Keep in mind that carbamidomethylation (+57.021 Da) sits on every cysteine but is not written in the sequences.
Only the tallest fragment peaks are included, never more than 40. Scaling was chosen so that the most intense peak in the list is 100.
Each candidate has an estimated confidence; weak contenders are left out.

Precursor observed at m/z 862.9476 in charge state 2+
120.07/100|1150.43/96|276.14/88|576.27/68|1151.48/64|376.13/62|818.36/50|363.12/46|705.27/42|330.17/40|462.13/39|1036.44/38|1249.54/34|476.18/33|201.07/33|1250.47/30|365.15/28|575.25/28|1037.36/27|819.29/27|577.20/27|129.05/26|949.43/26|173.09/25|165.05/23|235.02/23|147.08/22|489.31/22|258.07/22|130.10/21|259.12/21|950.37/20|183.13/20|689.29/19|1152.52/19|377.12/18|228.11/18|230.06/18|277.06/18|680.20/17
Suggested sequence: ISFQVNSMLESITQK
Assignment confidence: confident
Mods: none; Bonds covered: 11 of 14; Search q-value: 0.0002; Source protein: Polycomb protein Su(z)12 (Su(z)12, Q9NJG9); Species: Drosophila melanogaster
Fragment assignments: imm(F) 120.07; y1-H2O 129.05; y1 147.08; a2 173.09; b2-H2O 183.13; b2 201.07; y2-NH3 258.07; b3-H2O 330.17; y3 376.13; y3 13C 377.12; b4 476.18; y4 489.31; b5 575.25; y5 576.27; y5 13C 577.20; b6 689.29; y6 705.27; y7 818.36; y7 13C 819.29; y8 949.43; y8 13C 950.37; y9 1036.44; y9 13C 1037.36; y10 1150.43; y10 13C 1151.48; y11 1249.54; y11 13C 1250.47

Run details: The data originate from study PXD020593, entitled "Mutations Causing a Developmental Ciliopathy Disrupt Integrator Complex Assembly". Species in the dataset: Drosophila melanogaster and Homo sapiens. Digestion protease: trypsin. The peptides were measured on Orbitrap Fusion. Fragment m/z values are accurate only to about 0.5.